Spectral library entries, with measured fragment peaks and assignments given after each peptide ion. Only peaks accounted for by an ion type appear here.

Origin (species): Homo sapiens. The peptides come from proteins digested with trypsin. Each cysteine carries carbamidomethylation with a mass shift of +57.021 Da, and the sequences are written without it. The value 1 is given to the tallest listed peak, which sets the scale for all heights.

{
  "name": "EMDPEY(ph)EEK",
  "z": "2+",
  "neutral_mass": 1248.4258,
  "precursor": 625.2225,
  "moz": [247.08, 358.11, 376.12, 405.20, 428.66, 455.16, 502.12, 648.23, 728.22, 759.27, 777.27, 874.32, 971.33, 989.35],
  "int": [0.02, 0.06, 0.03, 0.02, 0.02, 0.04, 0.01, 0.06, 0.02, 0.02, 0.07, 1.00, 0.02, 0.34],
  "ion": ["int. MD", "b3-H2O", "b3", "y3", "y6-H2O 2+", "b4-H2O", "int. EY(ph)E", "y4", "int. PEY(ph)EE", "y5-H2O", "y5", "y6", "y7-H2O", "y7"]
}
P(correct): 0.99